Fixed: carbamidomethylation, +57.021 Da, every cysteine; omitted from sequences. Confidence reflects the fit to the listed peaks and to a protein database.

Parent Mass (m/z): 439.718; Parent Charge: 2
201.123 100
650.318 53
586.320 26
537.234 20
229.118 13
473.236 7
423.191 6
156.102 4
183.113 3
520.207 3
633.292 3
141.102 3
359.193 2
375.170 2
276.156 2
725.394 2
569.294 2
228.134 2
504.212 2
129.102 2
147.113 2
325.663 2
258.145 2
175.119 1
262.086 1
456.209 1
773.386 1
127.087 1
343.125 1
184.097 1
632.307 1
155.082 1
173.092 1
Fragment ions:
147.11,y1
276.16,y2
423.19,y3
537.23,y4
650.32,y5
325.66,y5^2
229.12,b2
129.10,y1-H2O
258.15,y2-H2O
359.19,y3-CH4SO
473.24,y4-CH4SO
520.21,y4-NH3
586.32,y5-CH4SO
632.31,y5-H2O
633.29,y5-NH3
201.12,a2
228.13,internal LN
262.09,internal NM(+15.99)
375.17,internal LNM(+15.99)
504.21,internal LNM(+15.99)E
Candidate peptides:
* DILNM(+15.99)EK	98%
Mods: oxidation on M5
Intensity explained: 91%
Backbone bonds with an ion: 5 of 6
Species: Homo sapiens
Residues the ladder does not order: D1-I2

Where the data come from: Sampled organism(s): Homo sapiens. Peptides were generated by digestion with trypsin. The peptide ions were fragmented by HCD; the mass spectrometer was Orbitrap Fusion Lumos.